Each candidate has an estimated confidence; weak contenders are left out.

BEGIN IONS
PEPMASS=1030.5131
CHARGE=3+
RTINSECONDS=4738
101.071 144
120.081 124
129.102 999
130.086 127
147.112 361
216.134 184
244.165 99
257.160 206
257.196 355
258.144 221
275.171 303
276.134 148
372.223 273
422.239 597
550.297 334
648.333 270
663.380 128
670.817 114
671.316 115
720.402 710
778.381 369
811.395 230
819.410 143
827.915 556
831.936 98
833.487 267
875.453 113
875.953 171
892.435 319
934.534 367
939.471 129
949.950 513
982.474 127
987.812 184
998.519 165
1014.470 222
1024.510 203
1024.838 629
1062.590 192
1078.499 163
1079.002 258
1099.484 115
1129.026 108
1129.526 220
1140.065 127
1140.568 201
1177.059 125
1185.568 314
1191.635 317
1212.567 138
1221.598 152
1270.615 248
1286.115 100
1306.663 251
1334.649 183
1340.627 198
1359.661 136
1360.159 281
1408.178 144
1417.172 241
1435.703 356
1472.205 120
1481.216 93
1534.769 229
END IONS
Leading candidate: KKDFEYC(cam)QLQSKVEDEQTLGLQFQK (high, 99%)
Mods: carbamidomethylation on C7; Molecular formula: C136H213N35O45S; Theoretical neutral mass: 3088.5176 Da; Precursor mass error: -0.0 ppm; Intensity explained: 96%; Source protein: Myosin-3 (MYH3, P11055); Species: Homo sapiens
Peak labels:
ion	m/z
b2²⁺	129.102
y6	720.402
precursor-NH3³⁺	1024.838
y3	422.239
b13²⁺	827.915
b15²⁺	949.950
b12²⁺	778.381
y8	934.534
y1	147.112
y12	1435.703
b2	257.196
y4	550.297
b14²⁺	892.435
y10	1191.635
b19²⁺	1185.568
y2	275.171
y22²⁺ 13C	1360.159
b3	372.223
b5	648.333
y7	833.487
b17²⁺ 13C	1079.002
y11	1306.663
b21²⁺	1270.615
y23²⁺	1417.172
b6	811.395
y13	1534.769
b16²⁺	1014.470
y2-NH3	258.144
b18²⁺ 13C	1129.526
y2-H2O	257.160
precursor-H2O³⁺	1024.510
y19²⁺ 13C	1140.568
b10	1340.627
y9	1062.590
y24³⁺	987.812
internal SK	216.134
b22²⁺	1334.649
y15²⁺ 13C	875.953
b17²⁺	1078.499
y20²⁺	1221.598
internal QF	276.134
imm Q	101.071
b23²⁺	1408.178
b9	1212.567
y22²⁺	1359.661
y5	663.380
y1-NH3	130.086
y19²⁺	1140.065
b19-NH3²⁺	1177.059
imm F	120.081
b24²⁺	1472.205
b8	1099.484
b10²⁺ 13C	671.316
b10²⁺	670.817
y15²⁺	875.453
b18²⁺	1129.026
y21²⁺	1286.115
y14²⁺	831.936
y24²⁺	1481.216

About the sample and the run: Sampled organism(s): Homo sapiens. Sample details: method: strong cation exchange fractionation; extract: strong cation exchange peptide fraction; fraction: SCX fraction X. The enzyme used for digestion was trypsin. Note that fragmentation was by HCD.